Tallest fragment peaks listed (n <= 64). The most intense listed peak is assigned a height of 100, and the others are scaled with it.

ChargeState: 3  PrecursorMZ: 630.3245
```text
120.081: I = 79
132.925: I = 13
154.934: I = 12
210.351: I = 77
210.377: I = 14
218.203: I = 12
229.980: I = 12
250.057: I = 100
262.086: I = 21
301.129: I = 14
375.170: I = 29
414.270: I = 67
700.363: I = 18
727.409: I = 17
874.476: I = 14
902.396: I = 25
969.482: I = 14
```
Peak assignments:
120.081: imm(F)
414.270: y(4)
902.396: b(8)
727.409: y(7)
301.129: b(2)
874.476: y(8)
Peptide call: YHSQSVEAIFANQPGLK, 90%
PTMs: none
Molecular formula: C85H129N23O26
Calculated mass: 1887.9479 Da
Mass error: +2.0 ppm
Matched intensity: 40%
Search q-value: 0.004
Protein's organism: Bacillus subtilis
Measured neutral mass: 1887.952 Da
Specificity: one end was not made by the enzyme

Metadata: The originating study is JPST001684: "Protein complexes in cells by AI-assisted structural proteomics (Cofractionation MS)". Sample origin: Bacillus subtilis subsp. subtilis str. 168. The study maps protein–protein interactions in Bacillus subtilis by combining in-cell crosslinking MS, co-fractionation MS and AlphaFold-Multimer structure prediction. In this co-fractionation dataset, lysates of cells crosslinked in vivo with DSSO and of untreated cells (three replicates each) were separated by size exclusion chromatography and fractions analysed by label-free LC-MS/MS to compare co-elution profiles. Recorded for this sample: strain: 168. Digestion: trypsin. These spectra were measured on Q Exactive.